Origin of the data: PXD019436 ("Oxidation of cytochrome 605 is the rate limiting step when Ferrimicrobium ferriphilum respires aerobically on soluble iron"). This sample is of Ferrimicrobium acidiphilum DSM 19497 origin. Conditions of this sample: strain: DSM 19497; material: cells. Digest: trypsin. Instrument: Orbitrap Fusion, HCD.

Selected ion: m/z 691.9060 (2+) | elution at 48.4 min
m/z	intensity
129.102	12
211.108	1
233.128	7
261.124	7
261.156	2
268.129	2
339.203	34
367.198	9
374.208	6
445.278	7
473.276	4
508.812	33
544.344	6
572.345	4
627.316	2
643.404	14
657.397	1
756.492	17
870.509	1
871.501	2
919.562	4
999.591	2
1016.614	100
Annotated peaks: y9 1016.614; a4 339.203; y9(2+) 508.812; y7 756.492; y1-H2O 129.102; b4 367.198; int. PY-CO 233.128; int. PY 261.124; y4 445.278; y5 544.344; int. PYI 374.208; y8 919.562; int. VPYI 473.276; int. PYIVV 572.345; y9-NH3 999.591; y2 261.156; b3 268.129; b6 627.316; b2 211.108
Interpretation: (-17.03)-QVGVPYIVVALNK, probability 99%
Theoretical neutral mass: 1381.7969 Da; Share of listed intensity explained: 93%; Backbone bonds with an ion: 8 of 12; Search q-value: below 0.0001; Protein match: Elongation factor Tu (tuf, A0A0D8FWX0); Residues: 126-138; Species: Ferrimicrobium acidiphilum; Order taken from the database: Q1-V2, I7-V8, A10-L11, N12-K13